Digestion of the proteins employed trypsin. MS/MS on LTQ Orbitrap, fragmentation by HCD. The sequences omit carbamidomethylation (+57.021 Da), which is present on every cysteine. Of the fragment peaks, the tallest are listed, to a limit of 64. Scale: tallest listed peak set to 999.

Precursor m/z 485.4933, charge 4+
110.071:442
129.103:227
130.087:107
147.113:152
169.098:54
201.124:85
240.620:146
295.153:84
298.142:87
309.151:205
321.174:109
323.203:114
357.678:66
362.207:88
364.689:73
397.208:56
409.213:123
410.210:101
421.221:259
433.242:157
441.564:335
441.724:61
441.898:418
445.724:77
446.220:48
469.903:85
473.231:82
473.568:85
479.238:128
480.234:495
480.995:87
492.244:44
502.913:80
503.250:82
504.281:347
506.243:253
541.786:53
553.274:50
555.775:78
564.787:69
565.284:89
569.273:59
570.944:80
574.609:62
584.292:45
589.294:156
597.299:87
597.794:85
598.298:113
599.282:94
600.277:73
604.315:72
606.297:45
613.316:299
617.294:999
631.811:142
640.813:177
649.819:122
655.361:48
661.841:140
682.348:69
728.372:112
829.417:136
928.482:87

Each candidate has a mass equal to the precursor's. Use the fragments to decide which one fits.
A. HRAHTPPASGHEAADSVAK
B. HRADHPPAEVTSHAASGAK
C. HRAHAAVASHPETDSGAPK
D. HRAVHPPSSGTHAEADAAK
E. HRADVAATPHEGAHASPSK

The answer is B. Matched fragment ions of the b and y series: 4 for A, 28 for B, 2 for C, 3 for D and 5 for E.

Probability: 0.99
Marked peaks:
110.071	immonium H
129.103	y1-H2O
130.087	y1-NH3
147.113	y1
169.098	int PA
201.124	y2-NH3
240.620	b4++
298.142	int PAE
309.151	b5++
321.174	y7++
357.678	b6++
362.207	y4
364.689	y8++
397.208	int PAEV
409.213	y13+++
433.242	y5
441.564	y14+++
441.724	b8++
441.898	y14+++ isotope
479.238	b13+++
480.234	b4
480.995	prec-H2O++++
502.913	b14+++
503.250	b14+++ isotope
504.281	y6
506.243	b9++
555.775	b10++
564.787	y12++
565.284	y12++ isotope
574.609	b17+++
589.294	a5
597.299	b11-H2O++
597.794	b11-NH3++
598.298	b18+++
599.282	b5-H2O
604.315	y13-H2O++
606.297	b11++
613.316	y13++
617.294	b5
640.813	b12-H2O++
649.819	b12++
661.841	y14++
728.372	y8
829.417	y9
928.482	y10